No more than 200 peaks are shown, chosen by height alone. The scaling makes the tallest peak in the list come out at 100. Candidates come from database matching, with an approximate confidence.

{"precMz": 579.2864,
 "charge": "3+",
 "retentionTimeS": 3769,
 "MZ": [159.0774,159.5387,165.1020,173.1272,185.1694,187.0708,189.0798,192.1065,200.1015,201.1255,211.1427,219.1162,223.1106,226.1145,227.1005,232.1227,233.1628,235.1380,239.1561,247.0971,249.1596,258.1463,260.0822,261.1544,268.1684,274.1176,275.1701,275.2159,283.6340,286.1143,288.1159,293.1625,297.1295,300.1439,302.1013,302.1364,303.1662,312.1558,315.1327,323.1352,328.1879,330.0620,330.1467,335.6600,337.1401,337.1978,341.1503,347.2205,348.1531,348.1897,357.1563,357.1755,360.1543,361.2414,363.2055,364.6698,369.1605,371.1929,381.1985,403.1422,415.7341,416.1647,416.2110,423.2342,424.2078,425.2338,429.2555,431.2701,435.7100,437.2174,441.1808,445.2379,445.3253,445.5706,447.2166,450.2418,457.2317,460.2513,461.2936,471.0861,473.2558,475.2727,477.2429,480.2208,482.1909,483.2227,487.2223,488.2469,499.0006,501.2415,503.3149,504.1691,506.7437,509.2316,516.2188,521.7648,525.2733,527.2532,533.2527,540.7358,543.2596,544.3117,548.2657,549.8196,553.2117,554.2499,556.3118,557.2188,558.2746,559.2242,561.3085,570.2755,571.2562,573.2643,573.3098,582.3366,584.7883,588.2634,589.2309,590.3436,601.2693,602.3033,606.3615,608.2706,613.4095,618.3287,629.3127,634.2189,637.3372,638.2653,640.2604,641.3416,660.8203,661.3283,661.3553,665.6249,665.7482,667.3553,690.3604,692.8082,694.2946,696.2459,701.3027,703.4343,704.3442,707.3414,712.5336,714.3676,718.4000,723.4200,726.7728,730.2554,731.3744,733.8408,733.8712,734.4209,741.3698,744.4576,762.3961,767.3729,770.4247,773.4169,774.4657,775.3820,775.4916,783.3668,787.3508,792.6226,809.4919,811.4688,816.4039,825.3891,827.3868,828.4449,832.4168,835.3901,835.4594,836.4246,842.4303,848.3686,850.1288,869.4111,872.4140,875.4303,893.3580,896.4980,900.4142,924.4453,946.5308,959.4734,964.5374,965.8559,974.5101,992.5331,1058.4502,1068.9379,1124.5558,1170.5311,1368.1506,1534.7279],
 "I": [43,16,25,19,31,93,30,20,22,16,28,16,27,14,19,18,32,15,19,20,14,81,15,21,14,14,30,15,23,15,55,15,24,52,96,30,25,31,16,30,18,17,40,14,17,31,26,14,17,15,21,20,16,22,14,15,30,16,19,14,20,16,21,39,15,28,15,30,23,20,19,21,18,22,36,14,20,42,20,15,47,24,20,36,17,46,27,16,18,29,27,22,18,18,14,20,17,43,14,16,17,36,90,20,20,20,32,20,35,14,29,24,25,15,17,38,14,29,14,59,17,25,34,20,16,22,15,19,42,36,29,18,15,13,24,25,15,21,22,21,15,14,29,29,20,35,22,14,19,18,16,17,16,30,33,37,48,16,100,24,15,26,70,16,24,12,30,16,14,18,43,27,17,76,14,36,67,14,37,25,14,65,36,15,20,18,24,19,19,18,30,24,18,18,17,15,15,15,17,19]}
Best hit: DADLTDAAQTQALFQK (0.90)
Elemental formula: C74H118N20O28
Monoisotopic mass: 1734.8424 Da
Precursor mass error: -2.9 ppm
Intensity explained: 11%
Bond coverage: 7 of 15
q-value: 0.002
Residues whose order the peaks leave open: D1-A2, L4-Q9, L13-F14, Q15-K16
Peaks accounted for: 275.1701 (y2 +QK), 268.1684 (y4^2 +LF), 606.3615 (y5 +A), 734.4209 (y6 +Q), 835.4594 (y7 +T), 775.3820 (y14^2), 187.0708 (b2 +DA), 302.1013 (b3 +D), 258.1463 (y2-17), 473.2558 (y8-18^2), 602.3033 (y11-17^2), 159.0774 (a2)

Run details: The sample material stems from Rattus norvegicus. Experimental condition: strain: Sprague-Dawley; material: liver tissue. Proteins were proteolysed with trypsin. What were the spectra measured on? impact II.